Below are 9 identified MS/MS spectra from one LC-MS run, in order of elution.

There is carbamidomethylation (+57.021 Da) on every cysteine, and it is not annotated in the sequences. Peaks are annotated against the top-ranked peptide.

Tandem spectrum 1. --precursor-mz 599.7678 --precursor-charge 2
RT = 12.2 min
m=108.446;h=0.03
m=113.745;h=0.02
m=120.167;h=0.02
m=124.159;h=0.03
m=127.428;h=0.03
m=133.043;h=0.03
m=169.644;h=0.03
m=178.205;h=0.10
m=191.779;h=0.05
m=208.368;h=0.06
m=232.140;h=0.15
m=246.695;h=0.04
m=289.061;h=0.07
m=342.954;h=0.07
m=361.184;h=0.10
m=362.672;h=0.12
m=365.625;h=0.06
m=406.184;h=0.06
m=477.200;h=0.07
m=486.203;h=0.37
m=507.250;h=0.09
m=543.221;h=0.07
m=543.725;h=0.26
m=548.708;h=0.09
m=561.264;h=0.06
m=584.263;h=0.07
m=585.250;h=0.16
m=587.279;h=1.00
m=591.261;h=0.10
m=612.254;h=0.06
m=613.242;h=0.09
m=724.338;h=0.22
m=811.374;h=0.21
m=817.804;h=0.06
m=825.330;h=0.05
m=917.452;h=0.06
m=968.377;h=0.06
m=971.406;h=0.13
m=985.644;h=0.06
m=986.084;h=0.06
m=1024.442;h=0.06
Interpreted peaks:
133.043: imm(C(cam))
232.140: y2
361.184: y3
362.672: y6++
406.184: y7++
477.200: y8-H2O++
486.203: y8++
543.221: y9++
584.263: a5
587.279: y5
591.261: precursor-NH3++
612.254: b5
724.338: y6
811.374: y7
971.406: y8
Leading candidate: LNCSHPEEGR (confidence 0.99)
Theoretical neutral mass: 1197.5197 Da
Bonds covered: 7 of 9
Order taken from the database: P6-E7, G9-R10

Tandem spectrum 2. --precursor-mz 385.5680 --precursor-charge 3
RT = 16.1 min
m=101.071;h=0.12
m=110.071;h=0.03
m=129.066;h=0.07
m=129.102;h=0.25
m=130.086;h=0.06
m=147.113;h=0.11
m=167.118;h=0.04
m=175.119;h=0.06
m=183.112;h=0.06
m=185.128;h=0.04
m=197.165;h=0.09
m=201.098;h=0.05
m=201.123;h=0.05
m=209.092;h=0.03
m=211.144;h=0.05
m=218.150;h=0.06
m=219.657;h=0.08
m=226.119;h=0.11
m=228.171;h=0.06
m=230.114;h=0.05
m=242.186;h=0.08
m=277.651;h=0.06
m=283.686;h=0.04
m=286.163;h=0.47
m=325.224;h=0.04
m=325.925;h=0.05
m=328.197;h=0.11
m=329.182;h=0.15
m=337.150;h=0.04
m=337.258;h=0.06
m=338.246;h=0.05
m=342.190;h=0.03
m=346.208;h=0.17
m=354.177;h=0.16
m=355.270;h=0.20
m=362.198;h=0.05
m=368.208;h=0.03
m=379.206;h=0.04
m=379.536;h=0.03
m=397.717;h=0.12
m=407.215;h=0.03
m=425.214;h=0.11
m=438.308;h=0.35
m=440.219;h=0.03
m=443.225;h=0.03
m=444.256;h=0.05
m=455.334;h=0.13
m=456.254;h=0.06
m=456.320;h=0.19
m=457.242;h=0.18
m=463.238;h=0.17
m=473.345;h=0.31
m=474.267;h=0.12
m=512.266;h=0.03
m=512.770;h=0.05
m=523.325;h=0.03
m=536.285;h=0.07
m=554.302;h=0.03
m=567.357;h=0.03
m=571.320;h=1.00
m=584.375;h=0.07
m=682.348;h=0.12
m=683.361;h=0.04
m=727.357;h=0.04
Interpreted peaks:
101.071: imm(Q)
129.102: y1-H2O
130.086: y1-NH3
147.113: y1
201.123: y2-NH3
218.150: y2
219.657: b4-H2O++
226.119: int(QP)
230.114: int(TQ)
242.186: b2
277.651: y5-NH3++
283.686: b5-H2O++
286.163: y5++
328.197: y3-H2O
329.182: y3-NH3
337.258: b3-H2O
338.246: b3-NH3
346.208: y3
354.177: int(QPQ)
355.270: b3
425.214: int(PQQA)
438.308: b4-H2O
456.254: y4-H2O
456.320: b4
457.242: y4-NH3
474.267: y4
571.320: y5
584.375: b5
682.348: y6-NH3
Leading candidate: KLLTQPQQAK (confidence 0.99)
Theoretical neutral mass: 1153.6819 Da
Bonds covered: 8 of 9
Order taken from the database: K1-L2

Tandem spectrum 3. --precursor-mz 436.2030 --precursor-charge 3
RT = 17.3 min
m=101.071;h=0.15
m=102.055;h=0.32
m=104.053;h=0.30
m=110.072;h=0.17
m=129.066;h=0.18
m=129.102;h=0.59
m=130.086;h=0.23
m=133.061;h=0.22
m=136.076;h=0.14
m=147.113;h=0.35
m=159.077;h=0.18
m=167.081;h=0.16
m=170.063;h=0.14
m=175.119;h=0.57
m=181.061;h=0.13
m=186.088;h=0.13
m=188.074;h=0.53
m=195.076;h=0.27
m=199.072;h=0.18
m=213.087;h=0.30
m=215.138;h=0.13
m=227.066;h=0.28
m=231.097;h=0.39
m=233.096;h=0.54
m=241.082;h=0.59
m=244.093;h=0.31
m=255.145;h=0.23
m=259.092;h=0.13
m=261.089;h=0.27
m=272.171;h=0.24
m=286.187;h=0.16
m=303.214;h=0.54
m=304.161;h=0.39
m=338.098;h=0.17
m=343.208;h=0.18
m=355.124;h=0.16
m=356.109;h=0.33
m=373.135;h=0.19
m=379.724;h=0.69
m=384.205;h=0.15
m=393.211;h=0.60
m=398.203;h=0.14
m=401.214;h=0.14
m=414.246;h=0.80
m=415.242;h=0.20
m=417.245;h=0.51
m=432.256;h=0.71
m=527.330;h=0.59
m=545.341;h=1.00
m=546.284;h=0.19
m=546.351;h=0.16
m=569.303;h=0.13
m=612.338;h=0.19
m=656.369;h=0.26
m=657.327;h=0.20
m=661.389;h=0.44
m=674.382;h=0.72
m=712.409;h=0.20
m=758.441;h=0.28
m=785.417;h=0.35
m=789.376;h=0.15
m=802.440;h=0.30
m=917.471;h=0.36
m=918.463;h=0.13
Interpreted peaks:
101.071: imm(Q)
102.055: imm(E)
104.053: imm(M)
129.102: y1-H2O
130.086: y1-NH3
147.113: y1
231.097: int(EE-CO)
233.096: a2
241.082: int(EE-H2O)
244.093: int(DQ)
259.092: int(EE)
261.089: b2
286.187: y2-NH3
303.214: y2
355.124: int(EDQ-H2O)
373.135: int(EDQ)
393.211: y6-NH3++
414.246: y3-H2O
432.256: y3
527.330: y4-H2O
545.341: y4
656.369: y5-H2O
674.382: y5
785.417: y6-NH3
802.440: y6
917.471: y7
Leading candidate: MEEDQELERK (confidence 0.99)
Theoretical neutral mass: 1305.5871 Da
Bonds covered: 8 of 9
Order taken from the database: M1-E2

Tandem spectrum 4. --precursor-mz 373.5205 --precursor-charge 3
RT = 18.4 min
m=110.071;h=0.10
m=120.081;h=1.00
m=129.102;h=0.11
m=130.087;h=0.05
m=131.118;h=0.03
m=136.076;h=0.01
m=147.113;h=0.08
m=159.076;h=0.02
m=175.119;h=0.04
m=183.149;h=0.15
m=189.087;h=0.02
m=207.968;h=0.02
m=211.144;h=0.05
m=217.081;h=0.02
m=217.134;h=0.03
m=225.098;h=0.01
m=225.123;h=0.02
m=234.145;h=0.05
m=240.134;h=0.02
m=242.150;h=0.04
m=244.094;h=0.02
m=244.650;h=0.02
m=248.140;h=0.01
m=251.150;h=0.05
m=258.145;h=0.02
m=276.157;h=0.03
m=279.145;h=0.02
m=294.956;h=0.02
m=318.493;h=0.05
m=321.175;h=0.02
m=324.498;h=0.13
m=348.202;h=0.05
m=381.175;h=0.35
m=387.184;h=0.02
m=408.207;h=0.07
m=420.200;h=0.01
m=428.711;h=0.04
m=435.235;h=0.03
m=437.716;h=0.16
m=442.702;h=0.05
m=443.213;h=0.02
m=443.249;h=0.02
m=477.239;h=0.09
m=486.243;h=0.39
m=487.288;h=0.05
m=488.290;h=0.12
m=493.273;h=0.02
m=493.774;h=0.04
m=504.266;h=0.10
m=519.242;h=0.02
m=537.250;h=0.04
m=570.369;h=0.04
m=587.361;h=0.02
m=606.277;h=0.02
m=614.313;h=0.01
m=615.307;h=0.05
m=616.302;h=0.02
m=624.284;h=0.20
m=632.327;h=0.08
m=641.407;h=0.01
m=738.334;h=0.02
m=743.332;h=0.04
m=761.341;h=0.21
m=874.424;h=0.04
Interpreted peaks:
110.071: imm(H)
120.081: imm(F)
129.102: y1-H2O
130.087: y1-NH3
147.113: y1
183.149: int(PL-CO)
189.087: int(SE-CO)
211.144: int(PL)
217.081: int(SE)
217.134: a2
225.098: int(HS)
234.145: y2
248.140: b4++
251.150: int(LH)
321.175: y3
324.498: y9+++
348.202: int(PLH)
381.175: y7++
408.207: y4
428.711: y8-H2O++
435.235: int(PLHS)
437.716: y8++
443.213: b8++
477.239: y9-H2O++
486.243: y9++
519.242: y5-H2O
537.250: y5
606.277: y6-H2O
624.284: y6
743.332: y7-H2O
761.341: y7
874.424: y8
Leading candidate: FPLHSESSSK (confidence 0.99)
Theoretical neutral mass: 1117.5404 Da
Bonds covered: 9 of 9
Order taken from the database: none

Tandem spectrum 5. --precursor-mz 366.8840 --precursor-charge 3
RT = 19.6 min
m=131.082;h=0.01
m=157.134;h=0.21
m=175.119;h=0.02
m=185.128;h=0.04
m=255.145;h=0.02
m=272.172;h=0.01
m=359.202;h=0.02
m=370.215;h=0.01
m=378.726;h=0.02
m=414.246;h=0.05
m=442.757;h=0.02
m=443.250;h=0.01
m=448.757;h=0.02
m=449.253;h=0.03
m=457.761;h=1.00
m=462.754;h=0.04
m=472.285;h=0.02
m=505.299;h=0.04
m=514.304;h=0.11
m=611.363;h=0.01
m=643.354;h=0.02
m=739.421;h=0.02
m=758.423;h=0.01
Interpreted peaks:
157.134: a2
175.119: y1
185.128: b2
255.145: y2-NH3
272.172: y2
359.202: y3
370.215: y6-NH3++
378.726: y6++
448.757: y8-H2O++
449.253: y8-NH3++
457.761: y8++
472.285: y4
505.299: y9-H2O++
514.304: y9++
611.363: y5-NH3
739.421: y6-NH3
Leading candidate: ALSAQRLSPR (confidence 0.99)
Theoretical neutral mass: 1097.6305 Da
Bonds covered: 7 of 9
Order taken from the database: S3-A4, Q5-R6

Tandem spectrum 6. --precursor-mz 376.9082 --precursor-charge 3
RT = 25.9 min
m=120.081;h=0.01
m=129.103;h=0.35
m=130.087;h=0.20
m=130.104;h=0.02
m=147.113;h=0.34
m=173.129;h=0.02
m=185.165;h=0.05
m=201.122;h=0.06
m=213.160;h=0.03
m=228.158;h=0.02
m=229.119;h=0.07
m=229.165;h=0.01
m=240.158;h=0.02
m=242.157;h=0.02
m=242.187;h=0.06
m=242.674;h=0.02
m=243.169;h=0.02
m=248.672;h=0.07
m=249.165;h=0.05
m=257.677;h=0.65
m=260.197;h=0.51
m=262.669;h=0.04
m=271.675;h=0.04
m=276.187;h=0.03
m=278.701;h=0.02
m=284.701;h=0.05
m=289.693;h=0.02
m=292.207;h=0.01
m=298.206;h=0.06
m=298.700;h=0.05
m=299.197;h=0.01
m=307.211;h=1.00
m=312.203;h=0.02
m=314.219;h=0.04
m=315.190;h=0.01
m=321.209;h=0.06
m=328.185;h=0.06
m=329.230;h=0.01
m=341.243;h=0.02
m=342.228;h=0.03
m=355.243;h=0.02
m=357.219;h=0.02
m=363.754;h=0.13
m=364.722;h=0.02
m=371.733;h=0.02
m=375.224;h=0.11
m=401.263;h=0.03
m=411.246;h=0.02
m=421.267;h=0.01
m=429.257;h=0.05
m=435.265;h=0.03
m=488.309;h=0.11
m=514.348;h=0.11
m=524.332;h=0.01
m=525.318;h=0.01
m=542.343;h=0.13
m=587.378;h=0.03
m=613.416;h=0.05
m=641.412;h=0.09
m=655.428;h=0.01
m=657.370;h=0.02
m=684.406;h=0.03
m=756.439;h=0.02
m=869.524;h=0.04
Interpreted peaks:
129.103: y1-H2O
130.087: y1-NH3
147.113: y1
242.187: y2-H2O
243.169: y2-NH3
260.197: y2
262.669: b5-H2O++
271.675: b5++
312.203: b6-H2O++
321.209: b6++
328.185: int(VLD)
342.228: b3
375.224: y3
401.263: a4
411.246: b4-H2O
429.257: b4
435.265: b8++
488.309: y4
514.348: a5
524.332: b5-H2O
525.318: b5-NH3
542.343: b5
587.378: y5
613.416: a6
641.412: b6
869.524: b8
Leading candidate: GKRSLVLDLK (confidence 0.99)
Theoretical neutral mass: 1127.7026 Da
Bonds covered: 7 of 9
Order taken from the database: G1-R3

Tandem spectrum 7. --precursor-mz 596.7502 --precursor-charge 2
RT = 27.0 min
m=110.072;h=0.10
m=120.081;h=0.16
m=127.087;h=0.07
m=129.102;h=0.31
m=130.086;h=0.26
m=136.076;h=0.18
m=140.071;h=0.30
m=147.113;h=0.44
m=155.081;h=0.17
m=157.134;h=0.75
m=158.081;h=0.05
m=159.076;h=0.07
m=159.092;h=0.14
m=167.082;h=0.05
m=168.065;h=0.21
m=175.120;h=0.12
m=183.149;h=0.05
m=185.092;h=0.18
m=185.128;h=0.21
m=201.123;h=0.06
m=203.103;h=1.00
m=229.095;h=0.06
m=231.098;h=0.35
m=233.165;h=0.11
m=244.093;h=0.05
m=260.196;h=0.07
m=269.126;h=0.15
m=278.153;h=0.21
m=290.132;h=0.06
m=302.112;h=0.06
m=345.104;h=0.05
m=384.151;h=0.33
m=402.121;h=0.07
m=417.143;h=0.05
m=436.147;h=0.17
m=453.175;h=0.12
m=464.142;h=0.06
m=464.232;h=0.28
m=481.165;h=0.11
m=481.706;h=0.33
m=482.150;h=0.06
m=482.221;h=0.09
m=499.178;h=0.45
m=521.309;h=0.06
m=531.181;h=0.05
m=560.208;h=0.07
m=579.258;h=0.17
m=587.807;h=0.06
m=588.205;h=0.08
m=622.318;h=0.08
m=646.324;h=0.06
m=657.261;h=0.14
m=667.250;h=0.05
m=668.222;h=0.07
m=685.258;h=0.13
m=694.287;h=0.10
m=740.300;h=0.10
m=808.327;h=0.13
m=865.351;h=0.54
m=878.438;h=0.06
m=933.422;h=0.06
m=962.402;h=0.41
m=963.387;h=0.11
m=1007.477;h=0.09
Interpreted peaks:
127.087: int(PG-CO)
129.102: y1-H2O
130.086: y1-NH3
147.113: y1
155.081: int(PG)
159.092: imm(W)
203.103: a2
231.098: b2
269.126: int(PGN)
278.153: y2
302.112: int(DW)
345.104: int(NDD)
384.151: int(PGND)
417.143: int(DDW)
464.232: y3
481.706: y8++
499.178: int(PGNDD)
531.181: int(NDDW)
579.258: y4
685.258: int(PGNDDW)
694.287: y5
808.327: y6
865.351: y7
962.402: y8
Leading candidate: TEPGNDDWMK (confidence 0.99)
Theoretical neutral mass: 1191.4866 Da
Bonds covered: 8 of 9
Order taken from the database: T1-E2

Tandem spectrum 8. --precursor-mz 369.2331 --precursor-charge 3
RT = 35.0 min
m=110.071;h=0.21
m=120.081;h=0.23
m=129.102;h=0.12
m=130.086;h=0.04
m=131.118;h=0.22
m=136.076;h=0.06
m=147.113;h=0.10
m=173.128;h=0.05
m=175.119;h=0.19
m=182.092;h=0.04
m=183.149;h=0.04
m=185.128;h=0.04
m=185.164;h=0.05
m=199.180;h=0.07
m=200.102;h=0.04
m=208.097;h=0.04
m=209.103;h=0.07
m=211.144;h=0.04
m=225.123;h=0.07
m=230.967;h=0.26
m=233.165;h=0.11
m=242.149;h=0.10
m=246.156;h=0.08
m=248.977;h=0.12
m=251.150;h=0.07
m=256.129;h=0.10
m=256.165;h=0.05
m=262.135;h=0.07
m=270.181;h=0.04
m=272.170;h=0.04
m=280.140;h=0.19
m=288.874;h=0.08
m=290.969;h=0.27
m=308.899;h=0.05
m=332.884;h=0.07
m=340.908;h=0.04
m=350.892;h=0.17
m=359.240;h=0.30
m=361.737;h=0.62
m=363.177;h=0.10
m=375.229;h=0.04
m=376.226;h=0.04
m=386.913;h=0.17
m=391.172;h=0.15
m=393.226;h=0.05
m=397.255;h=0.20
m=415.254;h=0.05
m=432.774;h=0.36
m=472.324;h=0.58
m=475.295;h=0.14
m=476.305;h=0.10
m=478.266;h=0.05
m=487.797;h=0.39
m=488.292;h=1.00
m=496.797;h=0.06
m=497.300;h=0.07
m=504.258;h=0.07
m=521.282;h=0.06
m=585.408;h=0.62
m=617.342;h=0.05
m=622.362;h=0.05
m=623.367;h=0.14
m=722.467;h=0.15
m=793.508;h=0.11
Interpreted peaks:
110.071: imm(H)
175.119: y1
185.128: int(LA)
200.102: int(QA)
209.103: int(AH)
225.123: b2-NH3
242.149: b2
246.156: y2
251.150: int(HL)
280.140: int(AAH)
359.240: y3
361.737: y6++
393.226: int(AAHL)
397.255: y7++
432.774: y8++
472.324: y4
488.292: y9-NH3++
504.258: b5-NH3
521.282: b5
585.408: y5
617.342: b6-NH3
722.467: y6
793.508: y7
Leading candidate: LQAAHLLLAR (confidence 0.99)
Theoretical neutral mass: 1104.6768 Da
Bonds covered: 8 of 9
Order taken from the database: L1-Q2

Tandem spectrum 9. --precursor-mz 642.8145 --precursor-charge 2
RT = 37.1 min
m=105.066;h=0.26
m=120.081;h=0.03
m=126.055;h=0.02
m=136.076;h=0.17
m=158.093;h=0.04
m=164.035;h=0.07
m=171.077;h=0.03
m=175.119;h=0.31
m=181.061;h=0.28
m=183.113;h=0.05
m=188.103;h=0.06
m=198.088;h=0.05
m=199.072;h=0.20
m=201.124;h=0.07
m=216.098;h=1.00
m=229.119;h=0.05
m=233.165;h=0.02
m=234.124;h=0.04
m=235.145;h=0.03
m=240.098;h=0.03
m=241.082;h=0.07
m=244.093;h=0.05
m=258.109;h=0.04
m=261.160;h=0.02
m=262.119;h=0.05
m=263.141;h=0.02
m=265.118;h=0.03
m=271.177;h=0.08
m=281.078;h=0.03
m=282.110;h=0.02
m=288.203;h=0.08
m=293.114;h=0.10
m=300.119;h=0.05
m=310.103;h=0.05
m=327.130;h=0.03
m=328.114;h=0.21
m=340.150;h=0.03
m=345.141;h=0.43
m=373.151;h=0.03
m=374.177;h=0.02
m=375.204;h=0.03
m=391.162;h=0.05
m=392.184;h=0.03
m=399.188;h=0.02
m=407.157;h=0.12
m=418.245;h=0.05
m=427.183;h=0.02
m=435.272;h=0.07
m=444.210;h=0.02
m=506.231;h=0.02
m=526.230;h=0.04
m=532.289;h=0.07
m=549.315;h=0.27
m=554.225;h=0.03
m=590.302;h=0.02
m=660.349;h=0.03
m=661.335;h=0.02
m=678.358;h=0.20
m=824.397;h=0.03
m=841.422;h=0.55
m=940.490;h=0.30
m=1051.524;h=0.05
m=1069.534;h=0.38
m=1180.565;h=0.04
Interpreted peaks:
120.081: imm(F)
136.076: imm(Y)
158.093: y1-NH3
175.119: y1
188.103: a2
198.088: b2-H2O
199.072: b2-NH3
201.124: int(EV-CO)
216.098: b2
229.119: int(EV)
233.165: int(FL-CO)
234.124: int(NF-CO)
235.145: int(VY-CO)
240.098: int(QE-H2O)
244.093: int(EN)
258.109: int(QE)
261.160: int(FL)
262.119: int(NF)
263.141: int(VY)
265.118: int(YE-CO)
271.177: y2-NH3
288.203: y2
293.114: int(YE)
327.130: b3-H2O
328.114: b3-NH3
345.141: b3
373.151: int(ENF-H2O)
375.204: int(NFL)
391.162: int(ENF)
392.184: int(EVY)
407.157: int(YEN)
418.245: y3-NH3
427.183: b4-NH3
435.272: y3
444.210: b4
532.289: y4-NH3
549.315: y4
554.225: int(YENF)
660.349: y5-H2O
661.335: y5-NH3
678.358: y5
824.397: y6-NH3
841.422: y6
940.490: y7
1051.524: y8-H2O
1069.534: y8
1180.565: y9-NH3
Leading candidate: SQEVYENFLR (confidence 0.99)
Theoretical neutral mass: 1283.6146 Da
Bonds covered: 8 of 9
Order taken from the database: S1-Q2

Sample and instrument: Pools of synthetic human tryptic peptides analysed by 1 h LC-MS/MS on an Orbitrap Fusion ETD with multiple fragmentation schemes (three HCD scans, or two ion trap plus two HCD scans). Sample conditions: run type: standard. Fragmentation | HCD. These are synthetic peptides, not a digest.